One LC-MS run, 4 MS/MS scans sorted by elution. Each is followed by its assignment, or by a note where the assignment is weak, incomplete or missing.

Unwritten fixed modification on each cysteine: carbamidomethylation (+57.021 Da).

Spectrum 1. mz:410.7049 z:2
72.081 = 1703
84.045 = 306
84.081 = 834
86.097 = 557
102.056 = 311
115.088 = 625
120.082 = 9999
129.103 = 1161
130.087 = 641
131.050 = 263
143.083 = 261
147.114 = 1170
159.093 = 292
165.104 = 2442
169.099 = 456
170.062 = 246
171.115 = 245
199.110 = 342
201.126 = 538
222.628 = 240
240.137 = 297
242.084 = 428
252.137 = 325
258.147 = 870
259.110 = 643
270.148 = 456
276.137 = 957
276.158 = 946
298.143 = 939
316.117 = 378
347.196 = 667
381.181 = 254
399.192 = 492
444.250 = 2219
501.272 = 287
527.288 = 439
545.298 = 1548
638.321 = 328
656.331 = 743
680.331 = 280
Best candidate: none found

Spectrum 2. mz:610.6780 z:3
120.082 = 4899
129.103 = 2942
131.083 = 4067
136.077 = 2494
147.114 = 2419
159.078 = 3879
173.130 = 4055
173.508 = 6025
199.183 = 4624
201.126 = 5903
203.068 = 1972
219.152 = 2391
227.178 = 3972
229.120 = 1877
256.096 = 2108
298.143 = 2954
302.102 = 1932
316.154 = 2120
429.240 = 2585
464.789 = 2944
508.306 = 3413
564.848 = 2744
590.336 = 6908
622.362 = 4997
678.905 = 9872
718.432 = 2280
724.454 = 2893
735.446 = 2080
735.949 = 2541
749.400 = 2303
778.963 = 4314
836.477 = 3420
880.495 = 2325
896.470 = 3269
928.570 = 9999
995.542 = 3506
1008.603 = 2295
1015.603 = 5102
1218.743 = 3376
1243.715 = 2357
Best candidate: ASDSLLDLSPIKPQFAK (confidence 99%)
Modifications: none; Matched intensity: 75%; Taxon: Saccharomyces cerevisiae; Termini: one end was not made by the enzyme; Order not shown by the fragments: A1-S2, P10-I11, P13-A16
Ions assigned:
  120.082 imm F
  129.103 y_1-H2O
  131.083 a_2
  147.114 y_1
  159.078 b_2
  199.183 internal LL-CO
  201.126 y_2-NH3
  203.068 internal SD
  227.178 internal LL
  229.120 internal LD
  256.096 b_3-H2O
  298.143 internal DSL-H2O
  316.154 internal DSL
  429.240 internal DSLL
  464.789 y_8(2+)
  508.306 y_9(2+)
  564.848 y_10(2+)
  590.336 y_5
  622.362 y_11(2+)
  678.905 y_12(2+)
  718.432 y_6
  735.446 y_13(2+)
  735.949 y_13(2+) M+1
  778.963 y_14(2+)
  836.477 y_15(2+)
  928.570 y_8
  1015.603 y_9
  1243.715 y_11

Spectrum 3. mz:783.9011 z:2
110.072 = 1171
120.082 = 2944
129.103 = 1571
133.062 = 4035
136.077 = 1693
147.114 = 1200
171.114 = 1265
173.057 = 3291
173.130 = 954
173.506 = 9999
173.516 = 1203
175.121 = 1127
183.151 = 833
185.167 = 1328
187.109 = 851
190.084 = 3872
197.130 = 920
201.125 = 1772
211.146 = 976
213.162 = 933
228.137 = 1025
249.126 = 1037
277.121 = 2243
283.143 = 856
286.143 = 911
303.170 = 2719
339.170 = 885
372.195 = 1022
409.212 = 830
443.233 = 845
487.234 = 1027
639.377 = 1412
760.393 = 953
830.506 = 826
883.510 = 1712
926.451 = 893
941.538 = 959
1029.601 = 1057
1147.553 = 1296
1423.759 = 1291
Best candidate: EFLAEGLGFNSVIGN (confidence 90%)
Modifications: none; Matched intensity: 40%; Taxon: Saccharomyces cerevisiae; Termini: one end was not made by the enzyme; Order not shown by the fragments: E1-F2, L3-L7, G8-V12
Ions assigned:
  120.082 imm F
  133.062 y_1
  173.057 y_2-NH3
  190.084 y_2
  228.137 internal GLG
  249.126 a_2
  277.121 b_2
  286.143 y_3-NH3
  303.170 y_3
  372.195 b_3-H2O
  443.233 b_4-H2O
  760.393 b_7
  1147.553 b_11-H2O

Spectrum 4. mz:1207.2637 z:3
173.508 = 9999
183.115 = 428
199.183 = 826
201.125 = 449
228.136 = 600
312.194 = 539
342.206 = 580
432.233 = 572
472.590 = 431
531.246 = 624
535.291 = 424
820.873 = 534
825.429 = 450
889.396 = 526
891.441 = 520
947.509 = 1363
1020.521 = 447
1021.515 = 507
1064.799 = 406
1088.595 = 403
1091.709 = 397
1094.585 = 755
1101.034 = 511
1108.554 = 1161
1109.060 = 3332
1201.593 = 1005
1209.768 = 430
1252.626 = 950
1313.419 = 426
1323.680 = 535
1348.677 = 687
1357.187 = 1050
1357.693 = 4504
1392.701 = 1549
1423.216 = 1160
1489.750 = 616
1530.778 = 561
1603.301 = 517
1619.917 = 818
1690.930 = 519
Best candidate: LNSTVEMMPITWPQFSN(deam)IHPFQPSNQVQGYK (confidence 50%)
Ions assigned:
  228.136 b_2
  312.194 internal PIT
  889.396 b_8-NH3
  1020.521 y_9
  1021.515 y_9 M+1
  1109.060 y_19(2+)
  1201.593 p-NH3(3+)
  1252.626 y_21(2+)
  1348.677 y_23-H2O(2+)
  1357.693 y_23(2+)
  1392.701 y_12
  1423.216 y_24(2+)

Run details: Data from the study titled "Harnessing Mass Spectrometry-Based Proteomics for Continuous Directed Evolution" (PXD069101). Sample species: Saccharomyces cerevisiae. Yeast OrthoRep populations carrying the Arabidopsis methionine synthases AtMS1 or AtMS2 were continuously evolved under rising selenomethionine in methionine-free medium. Label-free untargeted proteomics compared evolved with unevolved (starter) populations of each enzyme to assess target enzyme abundance and host methionine metabolic adaptation. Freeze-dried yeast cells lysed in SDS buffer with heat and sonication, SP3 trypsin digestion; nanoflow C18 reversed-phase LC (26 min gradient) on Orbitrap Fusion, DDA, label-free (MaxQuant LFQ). Recorded for this sample: method: nano C18 LC, Orbitrap Fusion DDA, label-free. Peptides were produced with trypsin as the protease. Precursor fragmentation: HCD.